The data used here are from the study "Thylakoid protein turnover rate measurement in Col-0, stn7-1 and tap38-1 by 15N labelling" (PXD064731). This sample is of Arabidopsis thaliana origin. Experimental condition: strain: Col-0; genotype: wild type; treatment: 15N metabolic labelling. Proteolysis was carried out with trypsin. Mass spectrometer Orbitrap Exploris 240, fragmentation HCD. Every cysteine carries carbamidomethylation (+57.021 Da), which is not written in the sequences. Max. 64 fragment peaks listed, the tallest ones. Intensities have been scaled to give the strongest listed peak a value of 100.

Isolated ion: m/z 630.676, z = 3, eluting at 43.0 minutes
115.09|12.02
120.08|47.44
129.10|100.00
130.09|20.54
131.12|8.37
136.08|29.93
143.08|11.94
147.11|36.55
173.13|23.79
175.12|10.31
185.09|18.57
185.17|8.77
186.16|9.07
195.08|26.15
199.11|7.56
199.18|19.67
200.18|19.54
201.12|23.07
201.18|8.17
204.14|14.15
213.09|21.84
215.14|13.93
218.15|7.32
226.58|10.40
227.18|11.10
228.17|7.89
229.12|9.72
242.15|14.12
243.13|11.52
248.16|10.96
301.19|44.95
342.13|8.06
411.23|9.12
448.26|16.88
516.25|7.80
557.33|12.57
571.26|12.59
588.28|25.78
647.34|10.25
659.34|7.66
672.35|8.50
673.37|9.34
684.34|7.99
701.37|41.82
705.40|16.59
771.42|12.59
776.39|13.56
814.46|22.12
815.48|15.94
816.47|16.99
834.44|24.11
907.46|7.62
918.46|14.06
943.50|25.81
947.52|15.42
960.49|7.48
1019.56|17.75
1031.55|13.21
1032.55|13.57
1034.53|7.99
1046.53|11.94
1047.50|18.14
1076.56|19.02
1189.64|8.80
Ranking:
- KMEAQILELEEKFPGK	0.99
Chemical formula: C85H140N20O26S
Theoretical neutral mass: 1888.9968 Da
Bonds covered: 10 of 15
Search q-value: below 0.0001
Annotated peaks: 120.08 = F immonium, 129.10 = y1-H2O, 130.09 = y1-NH3, 147.11 = y1, 204.14 = y2, 301.19 = y3, 448.26 = y4, 571.26 = b5-NH3, 588.28 = b5, 684.34 = b6-NH3, 701.37 = b6, 705.40 = y6, 834.44 = y7, 943.50 = b8, 947.52 = y8, 1076.56 = y9, 1189.64 = y10